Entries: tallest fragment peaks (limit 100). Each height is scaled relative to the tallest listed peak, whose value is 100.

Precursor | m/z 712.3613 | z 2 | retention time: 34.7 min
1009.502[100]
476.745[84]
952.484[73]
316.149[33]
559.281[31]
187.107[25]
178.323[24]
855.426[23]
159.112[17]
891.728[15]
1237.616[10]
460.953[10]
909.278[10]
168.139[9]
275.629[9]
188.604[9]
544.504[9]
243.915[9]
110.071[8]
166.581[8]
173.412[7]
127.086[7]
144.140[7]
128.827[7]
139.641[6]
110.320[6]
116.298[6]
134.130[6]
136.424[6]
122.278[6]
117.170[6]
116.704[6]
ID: SVEVGPPAQPGETR (prob. 0.90)
Modifications: none; Chemical formula: C60H98N18O22; Theoretical neutral mass: 1422.7103 Da; Share of listed intensity explained: 67%; Cleavages seen: 6 of 13; Cleavage: one end was not made by the enzyme; Residues whose order the peaks leave open: S1-V2, P7-Q9, P10-R14
Marked peaks: 1009.502 y10, 476.745 y9++, 952.484 y9, 316.149 b3, 559.281 y5, 187.107 b2, 855.426 y8, 159.112 a2, 1237.616 y12

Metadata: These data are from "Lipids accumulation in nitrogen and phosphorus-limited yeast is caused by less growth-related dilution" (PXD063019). Organisms in this study: Yarrowia lipolytica and Rhodotorula toruloides. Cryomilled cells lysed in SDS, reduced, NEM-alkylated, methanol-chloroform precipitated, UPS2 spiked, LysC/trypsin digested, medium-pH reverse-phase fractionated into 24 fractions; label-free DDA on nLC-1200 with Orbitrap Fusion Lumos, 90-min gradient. Sample conditions: strain: IFO0880; material: cells; method: label-free data-dependent acquisition, Orbitrap Fusion Lumos. The protease used was trypsin. Spectra were acquired by HCD fragmentation.